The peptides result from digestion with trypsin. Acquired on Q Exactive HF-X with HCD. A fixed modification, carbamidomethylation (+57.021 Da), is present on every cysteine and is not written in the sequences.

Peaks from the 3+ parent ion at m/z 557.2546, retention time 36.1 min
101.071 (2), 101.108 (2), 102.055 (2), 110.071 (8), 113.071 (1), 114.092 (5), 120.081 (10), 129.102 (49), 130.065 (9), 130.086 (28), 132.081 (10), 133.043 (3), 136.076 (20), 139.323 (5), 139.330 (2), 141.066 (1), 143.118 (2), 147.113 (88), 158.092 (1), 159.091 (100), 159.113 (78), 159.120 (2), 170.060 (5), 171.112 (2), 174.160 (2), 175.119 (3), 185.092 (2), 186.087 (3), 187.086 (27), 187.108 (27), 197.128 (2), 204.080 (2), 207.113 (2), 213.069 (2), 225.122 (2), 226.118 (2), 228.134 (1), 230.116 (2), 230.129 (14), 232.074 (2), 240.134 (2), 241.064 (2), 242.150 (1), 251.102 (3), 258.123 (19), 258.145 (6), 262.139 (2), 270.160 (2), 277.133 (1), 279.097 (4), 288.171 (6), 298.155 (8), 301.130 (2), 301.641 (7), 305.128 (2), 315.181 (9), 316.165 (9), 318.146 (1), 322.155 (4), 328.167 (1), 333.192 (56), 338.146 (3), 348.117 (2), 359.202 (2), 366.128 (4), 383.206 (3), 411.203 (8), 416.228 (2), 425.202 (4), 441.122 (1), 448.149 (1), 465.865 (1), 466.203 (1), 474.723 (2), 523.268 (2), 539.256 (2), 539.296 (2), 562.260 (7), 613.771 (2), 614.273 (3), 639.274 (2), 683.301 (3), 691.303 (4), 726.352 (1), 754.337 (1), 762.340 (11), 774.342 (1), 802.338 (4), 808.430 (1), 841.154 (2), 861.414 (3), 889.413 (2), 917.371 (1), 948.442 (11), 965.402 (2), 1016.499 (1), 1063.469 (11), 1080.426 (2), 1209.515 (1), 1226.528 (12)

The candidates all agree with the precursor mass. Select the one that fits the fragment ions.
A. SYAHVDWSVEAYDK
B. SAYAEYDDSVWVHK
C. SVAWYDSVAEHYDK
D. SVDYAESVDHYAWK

SVAWYDSVAEHYDK (C). Per candidate, the matched b and y ions number 5 for A, 2 for B, 14 for C and 4 for D.

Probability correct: 99%
Peaks accounted for: 101.11 [Imm-K] | 102.06 [Imm-E] | 110.07 [Imm-H] | 129.10 [y1-H2O] | 130.09 [y1-NH3] | 136.08 [Imm-Y] | 143.12 [int VA-CO] | 147.11 [y1] | 159.09 [Imm-W] | 159.11 [a2] | 171.11 [int VA] | 187.11 [b2] | 230.13 [int AW-CO] | 240.13 [b3-H2O] | 251.10 [int YD-CO] | 258.12 [int AW] | 258.15 [b3] | 262.14 [y2] | 279.10 [int YD] | 301.13 [int HY] | 338.15 [int AEH] | 348.12 [int YDS-H2O] | 366.13 [int YDS] | 425.20 [y3] | 474.72 [y8++] | 562.26 [y4] | 613.77 [y10++] | 614.27 [b11-H2O++] | 691.30 [y5] | 762.34 [y6] | 861.41 [y7] | 948.44 [y8] | 1063.47 [y9] | 1226.53 [y10]